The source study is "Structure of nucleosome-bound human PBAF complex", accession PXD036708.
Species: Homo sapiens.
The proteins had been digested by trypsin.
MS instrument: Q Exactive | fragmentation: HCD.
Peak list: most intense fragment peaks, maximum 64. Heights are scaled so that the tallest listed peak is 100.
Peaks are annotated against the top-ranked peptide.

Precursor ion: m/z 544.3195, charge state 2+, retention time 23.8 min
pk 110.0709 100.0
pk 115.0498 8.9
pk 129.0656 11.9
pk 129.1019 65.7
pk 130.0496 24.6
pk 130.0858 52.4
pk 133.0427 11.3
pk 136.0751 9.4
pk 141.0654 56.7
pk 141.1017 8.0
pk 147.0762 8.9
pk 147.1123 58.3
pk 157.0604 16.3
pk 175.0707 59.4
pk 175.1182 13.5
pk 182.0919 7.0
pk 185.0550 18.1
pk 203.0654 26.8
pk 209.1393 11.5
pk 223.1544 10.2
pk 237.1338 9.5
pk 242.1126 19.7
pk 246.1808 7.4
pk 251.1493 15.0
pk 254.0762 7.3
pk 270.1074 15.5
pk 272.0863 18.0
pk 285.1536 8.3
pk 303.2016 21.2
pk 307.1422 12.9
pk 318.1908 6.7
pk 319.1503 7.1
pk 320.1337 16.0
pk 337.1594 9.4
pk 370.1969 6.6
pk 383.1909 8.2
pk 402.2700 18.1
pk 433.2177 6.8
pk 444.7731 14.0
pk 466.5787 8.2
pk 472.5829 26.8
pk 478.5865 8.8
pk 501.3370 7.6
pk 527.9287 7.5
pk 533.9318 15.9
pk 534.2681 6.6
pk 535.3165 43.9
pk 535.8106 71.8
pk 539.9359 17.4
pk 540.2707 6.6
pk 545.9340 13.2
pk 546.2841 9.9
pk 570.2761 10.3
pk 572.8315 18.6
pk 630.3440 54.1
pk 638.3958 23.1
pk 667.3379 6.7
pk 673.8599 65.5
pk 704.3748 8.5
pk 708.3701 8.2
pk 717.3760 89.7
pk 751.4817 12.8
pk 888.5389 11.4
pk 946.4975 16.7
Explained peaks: y1 = 147.11; y2 = 246.18; y3 = 303.20; y4 = 402.27; y5 = 501.34; y6 = 638.40; y7 = 751.48; y8 = 888.54; y8^2 = 444.77; b3 = 337.16; y1-H2O = 129.10; y1-NH3 = 130.09; b2-H2O = 182.09; b3-H2O = 319.15; b3-NH3 = 320.13; b4-NH3 = 433.22; b5-NH3 = 570.28; b5-H2O^2 = 285.15; parent-H2O^2 = 535.32; parent-NH3^2 = 535.81; H immonium = 110.07
Proposed sequence: QAHIHVVGVK
Estimated probability: 99%
Theoretical neutral mass: 1086.6298 Da
Mass error: -4.9 ppm
Intensity explained: 42%
Bond coverage: 8 of 9
Protein: AT-rich interactive domain-containing protein 2 (ARID2, Q68CP9)
Location: 591-600
Organism: Homo sapiens
Measured neutral mass: 1086.624 Da
Peptide ends: one end was not made by the enzyme
Residues the ladder does not order: Q1-A2